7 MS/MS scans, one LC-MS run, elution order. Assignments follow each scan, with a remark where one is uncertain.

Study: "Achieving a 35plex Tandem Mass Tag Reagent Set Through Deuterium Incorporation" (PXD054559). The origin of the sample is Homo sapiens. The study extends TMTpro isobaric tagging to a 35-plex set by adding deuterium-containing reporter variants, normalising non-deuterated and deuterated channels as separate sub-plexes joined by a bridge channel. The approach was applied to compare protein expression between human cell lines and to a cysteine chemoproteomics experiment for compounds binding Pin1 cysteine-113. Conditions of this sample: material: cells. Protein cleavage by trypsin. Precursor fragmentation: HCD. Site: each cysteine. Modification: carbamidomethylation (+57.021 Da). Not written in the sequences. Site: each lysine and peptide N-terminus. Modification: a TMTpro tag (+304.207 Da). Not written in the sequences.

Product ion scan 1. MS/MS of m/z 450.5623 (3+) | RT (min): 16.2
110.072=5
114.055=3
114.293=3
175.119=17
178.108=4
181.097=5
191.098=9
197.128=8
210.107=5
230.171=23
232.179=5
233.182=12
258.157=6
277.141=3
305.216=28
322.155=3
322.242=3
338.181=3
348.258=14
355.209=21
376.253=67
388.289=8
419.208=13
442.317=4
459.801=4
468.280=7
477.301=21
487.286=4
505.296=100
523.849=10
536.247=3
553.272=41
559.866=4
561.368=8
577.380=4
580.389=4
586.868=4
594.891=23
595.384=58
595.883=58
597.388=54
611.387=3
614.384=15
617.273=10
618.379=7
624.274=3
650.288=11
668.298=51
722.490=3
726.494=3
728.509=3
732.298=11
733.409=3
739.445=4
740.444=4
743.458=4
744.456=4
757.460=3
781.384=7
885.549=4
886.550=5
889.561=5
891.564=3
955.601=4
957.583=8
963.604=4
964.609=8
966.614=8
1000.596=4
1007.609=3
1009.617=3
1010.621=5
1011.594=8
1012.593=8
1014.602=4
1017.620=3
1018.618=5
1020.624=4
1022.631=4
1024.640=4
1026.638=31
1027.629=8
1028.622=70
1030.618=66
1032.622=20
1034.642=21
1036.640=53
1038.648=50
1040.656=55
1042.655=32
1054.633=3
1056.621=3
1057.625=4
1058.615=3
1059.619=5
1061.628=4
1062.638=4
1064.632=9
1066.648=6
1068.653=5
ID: AELDDT(-18.01)PM(+15.99)R [60%] or AELDD(-18.01)TPM(+15.99)R [25%]
Precursor neutral mass: 1348.665 Da
Fragment annotation, taking the likeliest candidate: y1 (175.119); y3-CH4SO++ (178.108); y3++ (210.107); y2-CH4SO (258.157); cleaved tag (305.216); y2 (322.155); a1 (348.258); y3-CH4SO (355.209); b1 (376.253); y3 (419.208); a2 (477.301); b2-H2O (487.286); b2 (505.296); y5-CH4SO (553.272); y5 (617.273); b3 (618.379); y6-CH4SO (668.298); y6 (732.298); b4 (733.409); y7-CH4SO (781.384)

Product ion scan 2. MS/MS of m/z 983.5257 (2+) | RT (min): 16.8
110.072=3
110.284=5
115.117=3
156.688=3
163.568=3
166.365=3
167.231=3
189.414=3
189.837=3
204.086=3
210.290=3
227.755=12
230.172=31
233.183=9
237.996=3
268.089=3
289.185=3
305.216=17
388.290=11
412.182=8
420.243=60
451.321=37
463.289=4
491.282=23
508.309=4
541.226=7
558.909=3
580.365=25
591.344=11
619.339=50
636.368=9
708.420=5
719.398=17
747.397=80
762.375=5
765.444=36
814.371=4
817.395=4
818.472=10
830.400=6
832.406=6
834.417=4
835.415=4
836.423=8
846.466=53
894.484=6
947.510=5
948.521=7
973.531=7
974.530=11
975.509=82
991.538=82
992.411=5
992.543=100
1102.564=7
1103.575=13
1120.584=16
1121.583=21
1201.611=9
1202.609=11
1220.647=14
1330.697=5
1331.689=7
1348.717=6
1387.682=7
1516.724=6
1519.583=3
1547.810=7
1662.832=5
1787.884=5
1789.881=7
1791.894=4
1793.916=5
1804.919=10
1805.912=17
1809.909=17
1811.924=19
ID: DAQQVEPEGQEK [99%]
Error: +3.5 ppm; Explained intensity: 70%; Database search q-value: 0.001; Precursor neutral mass: 1965.037 Da
Fragment annotation: cleaved tag (305.216); int(PEGQ) (412.182); b1 (420.243); y1 (451.321); a2 (463.289); b2 (491.282); int(PEGQE) (541.226); y2 (580.365); a3 (591.344); b3 (619.339); y3 (708.420); a4 (719.398); b4 (747.397); y4 (765.444); a5 (818.472); b5 (846.466); y5 (894.484); a6 (947.510); y6-H2O (973.531); b6 (975.509); y6 (991.538); y6 isotope (992.543); y7-H2O (1102.564); y7 (1120.584); y7 isotope (1121.583); b8 (1201.611); b8 isotope (1202.609)

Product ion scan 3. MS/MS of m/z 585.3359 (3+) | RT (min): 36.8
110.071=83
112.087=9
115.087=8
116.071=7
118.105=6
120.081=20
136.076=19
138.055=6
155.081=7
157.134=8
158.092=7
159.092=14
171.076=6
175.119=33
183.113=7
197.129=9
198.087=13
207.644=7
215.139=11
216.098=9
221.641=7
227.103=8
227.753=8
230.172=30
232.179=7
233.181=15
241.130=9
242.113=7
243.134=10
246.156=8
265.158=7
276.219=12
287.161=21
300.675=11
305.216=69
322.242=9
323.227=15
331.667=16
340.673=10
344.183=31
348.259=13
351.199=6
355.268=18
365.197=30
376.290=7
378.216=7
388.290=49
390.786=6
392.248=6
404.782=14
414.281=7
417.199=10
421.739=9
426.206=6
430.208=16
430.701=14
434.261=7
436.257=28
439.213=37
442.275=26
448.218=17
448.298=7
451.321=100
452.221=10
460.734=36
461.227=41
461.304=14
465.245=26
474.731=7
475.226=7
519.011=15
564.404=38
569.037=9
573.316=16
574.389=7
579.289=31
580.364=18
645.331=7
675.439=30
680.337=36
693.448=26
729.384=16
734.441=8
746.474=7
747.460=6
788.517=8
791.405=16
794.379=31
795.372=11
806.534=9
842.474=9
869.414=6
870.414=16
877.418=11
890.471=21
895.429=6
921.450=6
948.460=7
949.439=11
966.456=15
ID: HSAELIAM(+15.99)EK selected as M+1 [98%]
Explained intensity: 24%; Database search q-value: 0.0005; Precursor neutral mass: 1752.986 Da (M+1 peak)
Fragment annotation: Imm-H (110.071); b1++ (221.641); b2++ (265.158); b3++ (300.675); cleaved tag (305.216); b4++ (365.197); a1 (414.281); b5++ (421.739); b1 (442.275); y1 (451.321); y2 (580.364); b4 (729.384); y4-CH4SO (734.441); b5 (842.474)

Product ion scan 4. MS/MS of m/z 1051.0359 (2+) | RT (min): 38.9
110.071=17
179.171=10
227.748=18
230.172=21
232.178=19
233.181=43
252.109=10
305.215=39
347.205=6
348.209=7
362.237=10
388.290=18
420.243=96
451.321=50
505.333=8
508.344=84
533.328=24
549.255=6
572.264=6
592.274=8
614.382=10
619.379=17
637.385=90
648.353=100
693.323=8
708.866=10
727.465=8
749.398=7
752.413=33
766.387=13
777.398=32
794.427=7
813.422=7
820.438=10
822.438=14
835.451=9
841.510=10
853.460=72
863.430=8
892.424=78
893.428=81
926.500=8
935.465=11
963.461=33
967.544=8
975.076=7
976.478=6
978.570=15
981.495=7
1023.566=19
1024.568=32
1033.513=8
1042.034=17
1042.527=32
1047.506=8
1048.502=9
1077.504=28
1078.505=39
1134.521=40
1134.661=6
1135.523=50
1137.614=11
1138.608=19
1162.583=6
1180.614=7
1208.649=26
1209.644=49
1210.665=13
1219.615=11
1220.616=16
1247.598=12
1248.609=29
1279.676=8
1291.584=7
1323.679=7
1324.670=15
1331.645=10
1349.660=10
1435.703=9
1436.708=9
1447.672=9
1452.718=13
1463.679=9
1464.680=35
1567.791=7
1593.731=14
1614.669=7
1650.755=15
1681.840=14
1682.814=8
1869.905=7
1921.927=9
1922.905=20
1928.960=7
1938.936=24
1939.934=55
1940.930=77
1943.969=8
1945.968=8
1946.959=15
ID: DLDEDANGITDEGK selected as M+1 [99%]
Explained intensity: 62%; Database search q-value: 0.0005; Precursor neutral mass: 2100.057 Da (M+1 peak)
Fragment annotation: cleaved tag (305.215); b1 (420.243); y1 (451.321); a2 (505.333); y2 (508.344); b2 (533.328); y3-H2O (619.379); y3 (637.385); b3 (648.353); a4 (749.398); y4 (752.413); b4 (777.398); y5-H2O (835.451); y5 (853.460); b5 (892.424); b5 isotope (893.428); a6 (935.465); b6 (963.461); y7 (1023.566); y7 isotope (1024.568); b7 (1077.504); b7 isotope (1078.505); b8 (1134.521); b8 isotope (1135.523); y8 (1137.614); y8 isotope (1138.608); y9 (1208.649); y9 isotope (1209.644); a9 (1219.615); a9 isotope (1220.616); b9 (1247.598); b9 isotope (1248.609); y10 (1323.679); b10-NH3 (1331.645); y11-NH3 (1435.703); y11-NH3 isotope (1436.708); y11 (1452.718); b11 (1463.679); b11 isotope (1464.680)

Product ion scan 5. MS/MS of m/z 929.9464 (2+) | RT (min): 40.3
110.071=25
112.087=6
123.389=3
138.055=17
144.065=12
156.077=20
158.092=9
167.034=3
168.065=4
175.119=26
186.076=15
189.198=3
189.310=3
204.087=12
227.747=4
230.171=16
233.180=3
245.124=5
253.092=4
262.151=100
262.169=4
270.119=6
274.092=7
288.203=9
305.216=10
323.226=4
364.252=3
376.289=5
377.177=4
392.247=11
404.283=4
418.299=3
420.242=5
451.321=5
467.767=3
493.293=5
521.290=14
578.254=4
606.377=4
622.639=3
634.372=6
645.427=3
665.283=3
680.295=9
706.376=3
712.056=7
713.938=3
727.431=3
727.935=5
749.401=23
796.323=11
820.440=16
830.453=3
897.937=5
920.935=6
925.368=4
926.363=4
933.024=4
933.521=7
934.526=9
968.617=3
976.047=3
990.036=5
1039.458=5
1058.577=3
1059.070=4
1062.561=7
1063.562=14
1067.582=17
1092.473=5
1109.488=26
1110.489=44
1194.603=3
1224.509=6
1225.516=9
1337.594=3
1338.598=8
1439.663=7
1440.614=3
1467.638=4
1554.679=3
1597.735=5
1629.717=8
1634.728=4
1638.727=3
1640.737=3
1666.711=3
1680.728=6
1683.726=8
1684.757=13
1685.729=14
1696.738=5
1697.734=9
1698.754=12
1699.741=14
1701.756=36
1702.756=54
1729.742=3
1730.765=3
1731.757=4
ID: SEIDALEMSSNDSR selected as M+1 [99%]
Explained intensity: 45%; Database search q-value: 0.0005; Precursor neutral mass: 1857.878 Da (M+1 peak)
Fragment annotation: Imm-R-NH3 (112.087); y1-NH3 (158.092); y1 (175.119); y2-NH3 (245.124); y2 (262.151); cleaved tag (305.216); a1 (364.252); y3 (377.177); b1 (392.247); a2 (493.293); b2 (521.290); y5 (578.254); a3 (606.377); b3 (634.372); y6 (665.283); b4 (749.401); y7 (796.323); b5 (820.440); parent-NH3++ (920.935); y8 (925.368); y8 isotope (926.363); b6 (933.521); b6 isotope (934.526); b7 (1062.561); b7 isotope (1063.562); y10-NH3 (1092.473); y10 (1109.488); y10 isotope (1110.489); y11 (1224.509); y11 isotope (1225.516); y12 (1337.594); y12 isotope (1338.598)

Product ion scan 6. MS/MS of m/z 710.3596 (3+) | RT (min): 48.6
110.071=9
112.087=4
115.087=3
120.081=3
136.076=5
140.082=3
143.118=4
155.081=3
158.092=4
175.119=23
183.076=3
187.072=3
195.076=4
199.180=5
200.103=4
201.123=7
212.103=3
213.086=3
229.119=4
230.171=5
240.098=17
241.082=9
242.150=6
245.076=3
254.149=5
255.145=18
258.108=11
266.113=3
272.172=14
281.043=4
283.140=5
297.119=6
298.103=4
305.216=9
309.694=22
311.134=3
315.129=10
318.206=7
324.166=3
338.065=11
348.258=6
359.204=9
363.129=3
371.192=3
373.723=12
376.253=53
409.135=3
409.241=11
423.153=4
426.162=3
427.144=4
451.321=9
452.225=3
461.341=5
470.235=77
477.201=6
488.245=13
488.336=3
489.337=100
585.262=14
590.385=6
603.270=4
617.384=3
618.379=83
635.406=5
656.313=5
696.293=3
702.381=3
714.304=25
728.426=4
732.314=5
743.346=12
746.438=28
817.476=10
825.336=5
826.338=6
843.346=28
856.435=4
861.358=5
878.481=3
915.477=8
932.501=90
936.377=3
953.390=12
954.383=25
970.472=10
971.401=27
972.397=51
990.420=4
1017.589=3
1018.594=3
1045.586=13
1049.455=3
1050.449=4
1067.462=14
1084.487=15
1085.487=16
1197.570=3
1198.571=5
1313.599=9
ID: no reliable match
Precursor neutral mass: 2128.057 Da

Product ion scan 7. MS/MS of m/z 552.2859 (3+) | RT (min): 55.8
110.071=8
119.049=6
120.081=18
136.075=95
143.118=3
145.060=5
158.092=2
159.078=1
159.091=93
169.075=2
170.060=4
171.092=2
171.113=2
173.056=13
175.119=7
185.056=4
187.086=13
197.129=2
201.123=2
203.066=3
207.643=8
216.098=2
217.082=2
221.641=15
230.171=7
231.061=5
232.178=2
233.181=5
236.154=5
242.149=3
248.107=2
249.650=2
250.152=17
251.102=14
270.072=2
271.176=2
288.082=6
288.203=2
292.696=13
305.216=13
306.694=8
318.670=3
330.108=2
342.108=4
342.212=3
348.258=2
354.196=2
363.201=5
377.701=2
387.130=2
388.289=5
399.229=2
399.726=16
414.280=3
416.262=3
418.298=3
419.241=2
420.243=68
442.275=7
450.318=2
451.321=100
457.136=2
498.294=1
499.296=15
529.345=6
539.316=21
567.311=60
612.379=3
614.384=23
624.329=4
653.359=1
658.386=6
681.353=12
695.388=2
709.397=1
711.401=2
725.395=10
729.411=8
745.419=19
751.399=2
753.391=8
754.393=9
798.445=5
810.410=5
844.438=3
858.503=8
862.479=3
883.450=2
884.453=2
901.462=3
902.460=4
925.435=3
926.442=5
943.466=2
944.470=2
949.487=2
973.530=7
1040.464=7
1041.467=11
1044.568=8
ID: DFWGDDYK selected as M+1 [99%]
Explained intensity: 64%; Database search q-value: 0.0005; Precursor neutral mass: 1653.836 Da (M+1 peak)
Fragment annotation: Imm-F (120.081); Imm-Y (136.075); int(GD-CO) (145.060); Imm-W (159.091); int(GD) (173.056); int(DD-CO) (203.066); int(DD) (231.061); int(GDD) (288.082); cleaved tag (305.216); b1 (420.243); y1 (451.321); a2 (539.316); b2 (567.311); y2 (614.384); y3-H2O (711.401); a3 (725.395); y3 (729.411); b3 (753.391); b3 isotope (754.393); b4 (810.410); y4 (844.438); y5-H2O (883.450); y5-H2O isotope (884.453); y5 (901.462); y5 isotope (902.460); b5 (925.435); b5 isotope (926.442); b6 (1040.464); b6 isotope (1041.467)